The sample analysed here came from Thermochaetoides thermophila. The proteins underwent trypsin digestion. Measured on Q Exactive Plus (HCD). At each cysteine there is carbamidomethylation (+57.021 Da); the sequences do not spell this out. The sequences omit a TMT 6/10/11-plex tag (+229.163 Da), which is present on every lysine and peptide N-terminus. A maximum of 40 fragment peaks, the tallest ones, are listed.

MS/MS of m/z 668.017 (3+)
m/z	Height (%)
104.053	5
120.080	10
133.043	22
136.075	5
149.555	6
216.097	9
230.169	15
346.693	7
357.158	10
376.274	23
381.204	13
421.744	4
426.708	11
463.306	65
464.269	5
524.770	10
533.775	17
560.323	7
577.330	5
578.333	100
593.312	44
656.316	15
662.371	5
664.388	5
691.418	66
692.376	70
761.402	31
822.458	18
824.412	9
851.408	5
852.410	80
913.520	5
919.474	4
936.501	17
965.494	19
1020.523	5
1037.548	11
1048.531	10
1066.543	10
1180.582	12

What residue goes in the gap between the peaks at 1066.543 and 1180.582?
Here the gap is 114.039, a match for asparagine (N) with its residue mass of 114.043.

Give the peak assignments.
y1 (376.27); y2 (463.31); y3 (578.33); y4 (691.42); y5 (822.46); y6 (936.50); y7 (1037.55); b2 (464.27); b3 (593.31); b4 (692.38); b5 (852.41); b6 (965.49); b7 (1066.54); b8 (1180.58); y3-18 (560.32); y6-17 (919.47); y7-17 (1020.52); b7-18 (1048.53); a4 (664.39); a5 (824.41); int TN (216.10); M immonium (104.05); F immonium (120.08); C(cam) immonium (133.04); tag ion (230.17)

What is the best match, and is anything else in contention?
SFEVCITNMLN[Deamidated]SK
Posterior probability: 99%

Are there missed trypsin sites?
Zero.

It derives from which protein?
SH3b domain-containing protein (CTHT_0004310, G0RZV2, Chaetomium thermophilum), residues 167 to 179.